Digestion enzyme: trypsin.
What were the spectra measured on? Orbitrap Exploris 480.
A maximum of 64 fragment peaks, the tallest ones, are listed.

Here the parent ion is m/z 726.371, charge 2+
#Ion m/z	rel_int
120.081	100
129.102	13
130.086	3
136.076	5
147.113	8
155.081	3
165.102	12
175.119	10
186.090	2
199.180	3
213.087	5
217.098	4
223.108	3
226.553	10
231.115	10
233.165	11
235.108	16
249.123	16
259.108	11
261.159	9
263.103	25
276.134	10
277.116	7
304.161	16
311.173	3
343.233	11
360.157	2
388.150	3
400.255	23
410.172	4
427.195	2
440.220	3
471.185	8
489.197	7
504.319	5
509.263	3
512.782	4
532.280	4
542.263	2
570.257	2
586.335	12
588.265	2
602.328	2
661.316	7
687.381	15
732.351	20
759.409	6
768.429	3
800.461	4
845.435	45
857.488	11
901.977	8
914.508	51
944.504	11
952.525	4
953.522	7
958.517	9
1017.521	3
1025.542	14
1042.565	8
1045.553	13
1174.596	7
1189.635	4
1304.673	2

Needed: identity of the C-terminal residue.
K (lysine).

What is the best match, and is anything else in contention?
1) FDFQGGITWGPVK [0.99]

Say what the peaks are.
120.081 immonium F; 129.102 y1-H2O+; 130.086 y1-NH3+; 147.113 y1+; 155.081 int(GP); 235.108 a2+; 263.103 b2+; 276.134 int(FQ); 343.233 y3+; 400.255 y4+; 410.172 b3+; 512.782 y10-H2O++; 586.335 y5+; 687.381 y6+; 800.461 y7+; 857.488 y8+; 914.508 y9+; 1025.542 y10-NH3+; 1042.565 y10+; 1189.635 y11+; 1304.673 y12+

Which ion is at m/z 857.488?
The signal at m/z 857.488 is annotated y8+: the last 8 residues (GITWGPVK), charge 1+.